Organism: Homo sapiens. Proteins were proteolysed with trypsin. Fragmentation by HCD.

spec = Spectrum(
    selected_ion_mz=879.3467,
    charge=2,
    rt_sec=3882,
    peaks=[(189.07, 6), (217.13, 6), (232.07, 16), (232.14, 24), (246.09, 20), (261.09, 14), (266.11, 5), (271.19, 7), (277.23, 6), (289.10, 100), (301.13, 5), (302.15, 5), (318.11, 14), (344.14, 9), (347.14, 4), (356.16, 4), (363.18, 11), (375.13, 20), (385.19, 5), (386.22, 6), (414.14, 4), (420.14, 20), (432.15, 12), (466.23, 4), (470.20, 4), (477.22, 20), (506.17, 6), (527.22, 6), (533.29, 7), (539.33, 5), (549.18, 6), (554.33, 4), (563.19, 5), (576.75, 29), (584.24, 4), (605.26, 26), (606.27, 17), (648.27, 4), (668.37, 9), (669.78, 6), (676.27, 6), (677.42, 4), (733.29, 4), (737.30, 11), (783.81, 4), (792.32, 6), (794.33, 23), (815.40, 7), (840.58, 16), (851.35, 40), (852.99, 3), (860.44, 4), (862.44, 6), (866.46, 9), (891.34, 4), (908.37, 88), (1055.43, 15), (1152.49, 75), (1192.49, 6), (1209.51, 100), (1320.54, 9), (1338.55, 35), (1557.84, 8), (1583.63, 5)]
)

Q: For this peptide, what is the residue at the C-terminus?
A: R = arginine.

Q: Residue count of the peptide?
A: Residue count: 17.

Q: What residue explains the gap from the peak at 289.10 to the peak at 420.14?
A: The gap amounts to 131.04; the matching residue is methionine (M) at residue mass 131.04.

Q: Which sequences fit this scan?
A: {"(+43.01)-MGGMEGPFGGGMENMGR": "99%"}

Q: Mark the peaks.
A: 189.07 [int GM], 232.07 [b2+], 232.14 [y2+], 246.09 [int NM], 261.09 [int ME], 289.10 [b3+], 302.15 [int GPF], 318.11 [int GME], 363.18 [y3+], 375.13 [int MEN], 420.14 [b4+], 432.15 [int GMEN], 477.22 [y4+], 506.17 [int MENM], 549.18 [b5+], 576.75 [y11++], 605.26 [y12++], 606.27 [y5+], 669.78 [y13++], 737.30 [y6+], 783.81 [y16-NH3++], 792.32 [y16++], 794.33 [y7+], 851.35 [y8+], 891.34 [y9-NH3+], 908.37 [y9+], 1055.43 [y10+], 1152.49 [y11+], 1192.49 [y12-NH3+], 1209.51 [y12+], 1320.54 [y13-H2O+], 1338.55 [y13+], 1583.63 [y16+]

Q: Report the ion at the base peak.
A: The identity of the m/z 1209.51 peak is y12+: the last 12 residues (GPFGGGMENMGR), charge 1+.

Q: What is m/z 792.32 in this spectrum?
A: The identity of the m/z 792.32 peak is y16++: the last 16 residues (GGMEGPFGGGMENMGR), charge 2+.

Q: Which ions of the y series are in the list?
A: y2, y3, y4, y5, y6, y7, y8, y9, y10, y11, y12, y13 and y16.